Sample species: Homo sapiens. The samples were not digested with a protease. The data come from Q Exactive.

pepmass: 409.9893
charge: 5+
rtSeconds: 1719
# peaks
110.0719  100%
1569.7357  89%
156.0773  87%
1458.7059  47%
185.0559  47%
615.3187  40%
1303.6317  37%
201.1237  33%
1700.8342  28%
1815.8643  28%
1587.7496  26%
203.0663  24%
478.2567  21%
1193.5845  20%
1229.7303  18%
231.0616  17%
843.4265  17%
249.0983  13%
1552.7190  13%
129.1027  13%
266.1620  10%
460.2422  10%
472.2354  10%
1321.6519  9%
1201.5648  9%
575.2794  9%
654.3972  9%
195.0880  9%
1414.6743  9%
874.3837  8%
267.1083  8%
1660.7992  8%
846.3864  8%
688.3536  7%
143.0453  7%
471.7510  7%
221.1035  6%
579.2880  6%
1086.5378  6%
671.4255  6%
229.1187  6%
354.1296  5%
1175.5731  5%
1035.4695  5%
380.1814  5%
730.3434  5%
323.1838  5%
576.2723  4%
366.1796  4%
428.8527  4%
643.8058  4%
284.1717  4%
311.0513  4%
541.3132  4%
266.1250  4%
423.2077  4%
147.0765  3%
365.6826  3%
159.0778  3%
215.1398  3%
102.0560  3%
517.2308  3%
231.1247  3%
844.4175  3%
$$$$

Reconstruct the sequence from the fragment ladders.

Converting the precursor at m/z 409.9893 (5+) to neutral mass gives 2044.910 Da.

y series, C-terminal end first, starting from the mass of water plus a proton (19.018):
y1 156.0773: +137.0595 = H
y2 284.1717: +128.0944 = K
y4 478.2567: +194.0850 = a gap (could be G + H, in either order)
y5 615.3187: +137.0620 = H
y6 730.3434: +115.0247 = D
y7 843.4265: +113.0831 = L/I
y 1193.5845: +350.1580 = an open gap
y 1321.6519: +128.0674 = Q
y 1458.7059: +137.0540 = H
y 1587.7496: +129.0437 = E
y 1700.8342: +113.0846 = L/I
y 1815.8643: +115.0301 = D
Difference between MH+ and the last y ion: 230.05 = possibly D + D

These singly charged ions give only part of the sequence: <230.05>DLEHQ<350.1580>LDH<194.0850>KH. Leu and Ile weigh the same, so both are written L.

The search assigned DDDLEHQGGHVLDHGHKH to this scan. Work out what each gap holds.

DD weighs 230.054, for the gap of 230.05.
GGHV weighs 350.170, for the gap of 350.1580.
GH weighs 194.080, for the gap of 194.0850.
Its calculated mass is 2044.910 Da, and the precursor gives 2044.910.

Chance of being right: 99%
Peak assignments: 102.0560 imm(E), 110.0719 imm(H), 156.0773 y1, 195.0880 int(GH), 201.1237 int(DL-CO), 203.0663 a2, 229.1187 int(DL), 231.0616 b2, 249.0983 int(EH-H2O), 266.1250 int(HQ), 266.1620 y2-H2O, 267.1083 int(EH), 284.1717 y2, 323.1838 int(GHK), 354.1296 b6-H2O^2, 366.1796 int(LDH), 460.2422 y4-H2O, 471.7510 y8^2, 478.2567 y4, 615.3187 y5, 730.3434 y6, 843.4265 y7, 1175.5731 y11-H2O, 1193.5845 y11, 1303.6317 y12-H2O, 1321.6519 y12, 1458.7059 y13, 1569.7357 y14-H2O, 1587.7496 y14, 1700.8342 y15, 1815.8643 y16